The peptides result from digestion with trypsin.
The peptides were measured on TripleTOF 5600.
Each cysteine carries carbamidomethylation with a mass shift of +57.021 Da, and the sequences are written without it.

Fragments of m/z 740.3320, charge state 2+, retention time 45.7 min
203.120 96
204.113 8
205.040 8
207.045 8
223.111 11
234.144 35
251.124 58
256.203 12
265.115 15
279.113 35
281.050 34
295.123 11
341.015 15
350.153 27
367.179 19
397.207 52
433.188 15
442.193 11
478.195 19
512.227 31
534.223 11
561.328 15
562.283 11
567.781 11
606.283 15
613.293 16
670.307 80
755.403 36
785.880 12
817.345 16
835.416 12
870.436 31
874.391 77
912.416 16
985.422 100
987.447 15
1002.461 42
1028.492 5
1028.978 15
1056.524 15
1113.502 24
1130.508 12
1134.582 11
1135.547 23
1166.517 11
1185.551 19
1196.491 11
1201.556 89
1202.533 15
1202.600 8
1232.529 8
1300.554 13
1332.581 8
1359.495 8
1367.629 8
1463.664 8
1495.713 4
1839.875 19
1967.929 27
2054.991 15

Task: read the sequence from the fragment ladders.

At charge 2+, a precursor m/z of 740.3320 gives a neutral mass of 1478.649 Da.

y-ion series, C-terminus onward, starting at 19.018 (water plus a proton):
y2 234.144: +215.126 = perhaps K + S (order unknown)
y3 397.207: +163.063 = Y
y4 512.227: +115.020 = D
y5 613.293: +101.066 = T
y6 670.307: +57.014 = G
y8 874.391: +204.084 = perhaps F + G (order unknown)
y9 1002.461: +128.070 = Q
y10 1130.508: +128.047 = Q
y11 1201.556: +71.048 = A
y12 1332.581: +131.025 = M
Beyond the last y ion, up to the whole peptide (MH+): 147.08 = F

Reading from the N-terminal end, the b series starts at a proton (1.007):
b2 279.113: +278.106 = perhaps D + Y, or F + M (order unknown)
b3 350.153: +71.040 = A

The steps fix FMAQQ[204.084]GTDY[215.126], where a mass stands for residues that they leave open.

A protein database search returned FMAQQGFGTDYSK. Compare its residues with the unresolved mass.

204.084 = GF (calculated 204.090)
215.126 = SK (calculated 215.127)
Whole peptide: calculated 1478.650 Da, measured 1478.649.

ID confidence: 99%
Fragment ions: 234.144 is y2+ | 251.124 is a2+ | 279.113 is b2+ | 350.153 is b3+ | 397.207 is y3+ | 512.227 is y4+ | 613.293 is y5+ | 670.307 is y6+ | 874.391 is y8+ | 985.422 is y9-NH3+ | 1002.461 is y9+ | 1113.502 is y10-NH3+ | 1130.508 is y10+ | 1201.556 is y11+ | 1332.581 is y12+